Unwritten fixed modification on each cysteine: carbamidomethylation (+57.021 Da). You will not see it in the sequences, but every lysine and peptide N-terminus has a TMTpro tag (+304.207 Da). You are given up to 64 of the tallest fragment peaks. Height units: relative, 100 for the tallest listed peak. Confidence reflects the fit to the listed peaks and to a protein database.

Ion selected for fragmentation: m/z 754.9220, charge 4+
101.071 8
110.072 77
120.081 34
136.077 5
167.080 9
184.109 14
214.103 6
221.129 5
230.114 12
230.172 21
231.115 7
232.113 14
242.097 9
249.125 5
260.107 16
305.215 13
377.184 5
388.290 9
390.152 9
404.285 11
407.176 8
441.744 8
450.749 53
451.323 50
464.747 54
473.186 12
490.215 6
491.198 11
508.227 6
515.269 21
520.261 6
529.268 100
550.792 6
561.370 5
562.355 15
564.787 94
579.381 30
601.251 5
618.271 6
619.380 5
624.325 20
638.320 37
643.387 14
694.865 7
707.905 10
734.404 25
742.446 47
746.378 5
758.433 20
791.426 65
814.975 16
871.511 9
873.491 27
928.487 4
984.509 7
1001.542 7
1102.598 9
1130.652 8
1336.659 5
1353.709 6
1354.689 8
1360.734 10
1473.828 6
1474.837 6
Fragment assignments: y1 +K = 451.32 | y6++ = 643.39 | y7++ +E = 707.91 | y8++ +T = 758.43 | y9++ +L = 814.98 | y10++ +L = 871.51 | b1 +V = 404.29 | b4 +GGT = 619.38 | b5 +D = 734.40 | b6 +G = 791.43 | b7 +H = 928.49 | b7++ = 464.75 | b8++ +E = 529.27 | b9++ +A = 564.79 | b10++ +F = 638.32 | b11++ +L = 694.87 | y4-H2O++ = 562.36 | b8-H2O++ = 520.26 | imm(H) = 110.07 | imm(F) = 120.08 | tag ion = 305.22
Call: VGGTDGHEAFLLTEGSEEKK (confident)
Chemical formula: C114[13C]21H217N27[15N]6O43
Theoretical neutral mass: 3015.6335 Da
Precursor mass error: +8.4 ppm
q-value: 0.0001
From protein: Mitofusin-2 (Mfn2, Q80U63)
Residues: 136-155
Organism: Mus musculus
Residues whose order the peaks leave open: G2-T4, G15-K19

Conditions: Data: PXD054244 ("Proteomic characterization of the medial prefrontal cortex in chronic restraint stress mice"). The analysed material came from Mus musculus. Recorded for this sample: material: medial prefrontal cortex. Proteins were cut into peptides with trypsin. Note that the instrument was Orbitrap Fusion Lumos.